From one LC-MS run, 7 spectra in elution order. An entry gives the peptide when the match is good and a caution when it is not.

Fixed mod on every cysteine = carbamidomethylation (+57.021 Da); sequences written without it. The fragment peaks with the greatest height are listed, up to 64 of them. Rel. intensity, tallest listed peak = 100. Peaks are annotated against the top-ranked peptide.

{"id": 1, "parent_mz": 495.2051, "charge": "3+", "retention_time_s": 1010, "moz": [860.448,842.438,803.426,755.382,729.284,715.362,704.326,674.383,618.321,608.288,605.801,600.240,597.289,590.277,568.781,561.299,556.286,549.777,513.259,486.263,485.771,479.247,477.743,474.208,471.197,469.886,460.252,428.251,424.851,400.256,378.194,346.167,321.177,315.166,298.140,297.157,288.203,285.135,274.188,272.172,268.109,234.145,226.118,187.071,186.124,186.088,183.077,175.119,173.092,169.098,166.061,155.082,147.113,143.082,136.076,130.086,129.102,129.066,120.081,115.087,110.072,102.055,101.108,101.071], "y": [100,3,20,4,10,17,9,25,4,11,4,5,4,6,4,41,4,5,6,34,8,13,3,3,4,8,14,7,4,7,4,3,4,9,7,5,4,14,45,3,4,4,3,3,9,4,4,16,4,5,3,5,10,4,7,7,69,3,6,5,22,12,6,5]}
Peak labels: 147.113 y1, 234.145 y2, 321.177 y3, 479.247 y5, 608.288 y6, 285.135 b2, 471.197 b4, 600.240 b5, 729.284 b6, 129.102 y1-H2O, 130.086 y1-NH3, 590.277 y6-H2O, 101.108 K immonium, 102.055 E immonium, 110.072 H immonium, 120.081 F immonium
Best hit: FHADEEM(+15.99)EGTSSK (very strong)
Modified residues: oxidation on M7
Source protein: Phosphatidylinositol 3,4,5-trisphosphate-dependent Rac exchanger 1 protein (Prex1, Q69ZK0)
Order not fixed by the main ion series: F1-H2, A3-D4, G9-T10
Apparently also in the isolation window: KGEITGEVR (2+), giving 175.119 y1, 186.124 b2, 274.188 y2, 315.166 b3, 428.251 b4, 460.252 y4, 561.299 y5, 674.383 y6, 715.362 b7, 803.426 y7, 860.448 y8

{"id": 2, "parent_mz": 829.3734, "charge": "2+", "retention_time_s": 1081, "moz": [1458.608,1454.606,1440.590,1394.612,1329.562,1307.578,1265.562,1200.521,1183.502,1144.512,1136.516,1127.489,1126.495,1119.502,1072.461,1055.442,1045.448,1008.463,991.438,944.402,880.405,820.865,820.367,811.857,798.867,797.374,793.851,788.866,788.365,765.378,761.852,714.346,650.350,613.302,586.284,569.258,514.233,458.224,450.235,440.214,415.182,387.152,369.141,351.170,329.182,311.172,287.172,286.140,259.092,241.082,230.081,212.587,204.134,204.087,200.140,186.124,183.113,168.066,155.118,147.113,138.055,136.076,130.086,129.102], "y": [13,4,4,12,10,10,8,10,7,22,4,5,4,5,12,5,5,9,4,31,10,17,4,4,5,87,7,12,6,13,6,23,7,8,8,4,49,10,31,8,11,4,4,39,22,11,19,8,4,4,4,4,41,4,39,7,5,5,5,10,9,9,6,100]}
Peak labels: 147.113 y1, 204.134 y2, 351.170 y3, 514.233 y4, 613.302 y5, 1072.461 y9, 1200.521 y10, 1329.562 y11, 1458.608 y12, 793.851 y13++, 200.140 b2, 329.182 b3, 458.224 b4, 586.284 b5, 714.346 b6, 944.402 b8, 1045.448 b9, 1144.512 b10, 1307.578 b11, 1454.606 b12, 129.102 y1-H2O, 130.086 y1-NH3, 186.124 y2-H2O, 287.172 y3-CH4SO, 450.235 y4-CH4SO, 650.350 y6-CH4SO, 765.378 y7-CH4SO, 880.405 y8-CH4SO, 1008.463 y9-CH4SO, 1055.442 y9-NH3, 1136.516 y10-CH4SO, 1183.502 y10-NH3, 1265.562 y11-CH4SO, 1394.612 y12-CH4SO, 1440.590 y12-H2O, 761.852 y13-CH4SO++, 183.113 b2-NH3, 311.172 b3-H2O, 440.214 b4-H2O, 569.258 b5-NH3, 1126.495 b10-H2O, 1127.489 b10-NH3, 797.374 prec-CH4SO++, 820.367 prec-H2O++, 820.865 prec-NH3++, 241.082 internal EE-H2O, 259.092 internal EE, 369.141 internal EEQ-H2O, 387.152 internal EEQ, 136.076 Y immonium
Best hit: AKEEQQDDTVYM(+15.99)GK (very strong)
Modified residues: oxidation on M12
Source protein: Dynactin subunit 1 (Dctn1, O08788)
Order not fixed by the main ion series: none

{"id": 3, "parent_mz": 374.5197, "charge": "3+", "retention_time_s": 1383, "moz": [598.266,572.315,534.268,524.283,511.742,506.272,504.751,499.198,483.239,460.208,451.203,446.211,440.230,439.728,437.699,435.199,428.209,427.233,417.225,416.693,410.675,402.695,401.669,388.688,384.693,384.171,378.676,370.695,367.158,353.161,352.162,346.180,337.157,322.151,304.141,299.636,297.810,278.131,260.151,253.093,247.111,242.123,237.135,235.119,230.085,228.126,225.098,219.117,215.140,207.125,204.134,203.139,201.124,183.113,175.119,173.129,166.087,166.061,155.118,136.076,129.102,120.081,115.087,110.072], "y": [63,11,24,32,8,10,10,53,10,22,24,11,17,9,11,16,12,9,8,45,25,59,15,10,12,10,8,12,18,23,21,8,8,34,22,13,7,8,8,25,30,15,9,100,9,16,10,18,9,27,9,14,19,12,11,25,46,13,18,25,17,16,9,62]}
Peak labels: 203.139 y2, 427.233 y4, 524.283 y5, 388.688 y7++, 511.742 y9++, 247.111 b2, 346.180 b3, 483.239 b4, 242.123 b4++, 598.266 b5, 299.636 b5++, 416.693 b7++, 460.208 b8++, 506.272 y5-H2O, 183.113 b2-CH4SO, 534.268 b5-CH4SO, 451.203 b8-H2O++, 219.117 a2, 304.141 internal PHS-H2O, 322.151 internal PHS, 352.162 internal VHD, 384.171 internal M(+15.99)VH, 499.198 internal M(+15.99)VHD, 110.072 H immonium
Best hit: VM(+15.99)VHDPHSLA (very strong)
Modified residues: oxidation on M2
Order not fixed by the main ion series: L9-A10

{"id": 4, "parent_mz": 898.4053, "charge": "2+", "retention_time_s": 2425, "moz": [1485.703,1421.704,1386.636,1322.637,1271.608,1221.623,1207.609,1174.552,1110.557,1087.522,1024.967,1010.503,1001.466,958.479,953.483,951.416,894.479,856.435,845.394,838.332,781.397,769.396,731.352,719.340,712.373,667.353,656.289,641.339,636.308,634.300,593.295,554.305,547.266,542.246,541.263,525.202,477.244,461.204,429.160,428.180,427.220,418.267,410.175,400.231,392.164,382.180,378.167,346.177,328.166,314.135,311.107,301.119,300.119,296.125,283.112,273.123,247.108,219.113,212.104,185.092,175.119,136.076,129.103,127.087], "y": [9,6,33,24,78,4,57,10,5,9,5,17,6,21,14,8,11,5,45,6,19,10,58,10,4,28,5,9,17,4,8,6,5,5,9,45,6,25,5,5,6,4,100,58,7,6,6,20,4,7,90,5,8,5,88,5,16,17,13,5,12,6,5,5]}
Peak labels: 175.119 y1, 400.231 y3, 547.266 y4, 634.300 y5, 731.352 y6, 845.394 y7, 958.479 y8, 1087.522 y9, 1174.552 y10, 1271.608 y11, 636.308 y11++, 1386.636 y12, 1485.703 y13, 311.107 b2, 410.175 b3, 525.202 b4, 838.332 b7, 951.416 b8, 667.353 y6-CH4SO, 781.397 y7-CH4SO, 894.479 y8-CH4SO, 1110.557 y10-CH4SO, 1207.609 y11-CH4SO, 1322.637 y12-CH4SO, 1421.704 y13-CH4SO, 247.108 b2-CH4SO, 346.177 b3-CH4SO, 392.164 b3-H2O, 461.204 b4-CH4SO, 1001.466 b9-CH4SO, 283.112 a2, 382.180 a3, 185.092 internal PS, 212.104 internal NP, 296.125 internal PSE-H2O, 300.119 internal DPS, 314.135 internal PSE, 378.167 internal YVD, 427.220 internal PSEI, 429.160 internal DPSE, 541.263 internal PSEIN, 136.076 Y immonium
Best hit: M(+15.99)YVDPSEINPSM(+15.99)PQR (very strong)
Modified residues: oxidation on M1 and oxidation on M12
Source protein: 1-phosphatidylinositol 4,5-bisphosphate phosphodiesterase gamma-2 (Plcg2, Q8CIH5)
Order not fixed by the main ion series: M1-Y2, P13-Q14

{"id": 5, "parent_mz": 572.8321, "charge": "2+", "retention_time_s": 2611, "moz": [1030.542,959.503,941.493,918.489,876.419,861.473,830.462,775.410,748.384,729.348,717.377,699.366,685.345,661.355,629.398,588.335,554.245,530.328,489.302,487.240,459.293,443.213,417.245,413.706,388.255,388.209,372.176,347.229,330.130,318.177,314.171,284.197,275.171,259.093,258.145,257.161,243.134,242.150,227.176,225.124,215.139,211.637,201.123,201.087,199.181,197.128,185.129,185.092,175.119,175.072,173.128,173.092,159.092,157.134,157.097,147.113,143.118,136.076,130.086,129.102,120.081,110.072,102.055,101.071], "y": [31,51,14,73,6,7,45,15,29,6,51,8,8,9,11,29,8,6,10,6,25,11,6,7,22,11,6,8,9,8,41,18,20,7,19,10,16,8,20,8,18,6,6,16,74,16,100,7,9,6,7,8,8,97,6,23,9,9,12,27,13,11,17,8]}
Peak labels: 147.113 y1, 275.171 y2, 388.255 y3, 489.302 y4, 661.355 y6, 748.384 y7, 861.473 y8, 918.489 y9, 227.176 b2, 284.197 b3, 129.102 y1-H2O, 130.086 y1-NH3, 257.161 y2-H2O, 258.145 y2-NH3, 199.181 a2, 101.071 Q immonium
Best hit: IIGLSGDTLQK (weak) / IIGLSGDTQLK (very weak)
The order of two neighbouring residues is in doubt.
Apparently also in the isolation window: LAELEEALQK (2+), giving 185.129 b2, 314.171 b3, 459.293 y4, 588.335 y5, 685.345 b6, 717.377 y6, 830.462 y7, 959.503 y8, 1030.542 y9

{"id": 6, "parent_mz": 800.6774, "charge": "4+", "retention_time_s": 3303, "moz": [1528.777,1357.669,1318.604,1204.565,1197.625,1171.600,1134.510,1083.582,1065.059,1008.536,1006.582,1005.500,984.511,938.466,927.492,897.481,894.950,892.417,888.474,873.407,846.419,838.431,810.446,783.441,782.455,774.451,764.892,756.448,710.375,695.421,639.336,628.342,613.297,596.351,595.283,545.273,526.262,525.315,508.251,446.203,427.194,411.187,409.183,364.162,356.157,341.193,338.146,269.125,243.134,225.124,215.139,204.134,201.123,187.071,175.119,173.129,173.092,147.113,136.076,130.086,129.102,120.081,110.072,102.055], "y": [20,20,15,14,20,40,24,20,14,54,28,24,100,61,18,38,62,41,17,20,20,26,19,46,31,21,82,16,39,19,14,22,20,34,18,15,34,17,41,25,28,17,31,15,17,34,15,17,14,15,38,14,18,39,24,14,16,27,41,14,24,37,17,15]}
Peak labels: 147.113 y1, 888.474 y17++, 1065.059 y21++, 710.375 y21+++, 774.451 b7, 1171.600 b23++, 129.102 y1-H2O, 130.086 y1-NH3, 201.123 y2-NH3, 102.055 a1, 110.072 H immonium
Best hit: EPAHLLLPEAPANASAEGVSHHLALQLTNAK (weak)

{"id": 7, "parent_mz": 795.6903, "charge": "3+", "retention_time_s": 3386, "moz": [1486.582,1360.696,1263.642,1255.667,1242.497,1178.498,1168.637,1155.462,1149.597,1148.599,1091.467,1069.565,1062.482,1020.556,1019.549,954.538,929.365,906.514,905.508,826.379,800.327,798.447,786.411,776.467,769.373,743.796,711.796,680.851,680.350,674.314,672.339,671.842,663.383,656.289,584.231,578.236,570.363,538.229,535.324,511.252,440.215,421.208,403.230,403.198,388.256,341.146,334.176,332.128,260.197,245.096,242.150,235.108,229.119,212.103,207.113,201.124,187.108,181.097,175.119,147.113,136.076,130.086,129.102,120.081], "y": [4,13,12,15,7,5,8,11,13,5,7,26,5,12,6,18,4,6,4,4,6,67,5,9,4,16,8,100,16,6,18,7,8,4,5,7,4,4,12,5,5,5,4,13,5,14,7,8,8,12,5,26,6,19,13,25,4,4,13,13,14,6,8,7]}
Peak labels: 175.119 y1, 538.229 y4, 800.327 y6, 929.365 y7, 1155.462 y9, 578.236 y9++, 1242.497 y10, 1486.582 y12, 743.796 y12++, 242.150 b2, 1091.467 y9-CH4SO, 1178.498 y10-CH4SO, 711.796 y12-CH4SO++, 656.289 b6-NH3, 769.373 b7-NH3, 120.081 F immonium
Best hit: LQTTDNLLPM(+15.99)SPEEFDEM(+15.99)SR (strong)
Modified residues: oxidation on M10 and oxidation on M18
Source protein: Signal transducer and activator of transcription 1 (Stat1, P42225)
Order not fixed by the main ion series: L1-Q2, T3-L8, P9-M10, P12-E13, F15-D16, E17-S19

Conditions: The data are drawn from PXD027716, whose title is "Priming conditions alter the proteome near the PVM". Sample from Mus musculus. The study maps proteins near the Toxoplasma gondii parasitophorous vacuole membrane in infected mouse bone marrow-derived dendritic cells primed in different ways (unprimed, Pam3CSK4, IFN gamma, IFN gamma plus Pam3CSK4). Vacuole membrane regions or GBP2-positive vacuole regions were photo-biotinylated by AutoSTOMP, enriched and identified by label-free proteomics. Only one run is deposited here. Methanol-fixed infected cells (2 h post-infection) stained for GBP2 and T. gondii; AutoSTOMP 2-photon photo-biotinylation of target regions; urea/SDS lysis, streptavidin bead enrichment, SDS elution, trypsin digestion; label-free LC-MS/MS on Q Exactive HF. Sample details: strain: T. gondii ME49 expressing GFP and luciferase; material: bone marrow-derived dendritic cells; treatment: Toxoplasma gondii infection; time: 2 h post-infection. Digest: trypsin. Acquisition: HCD on Q Exactive HF.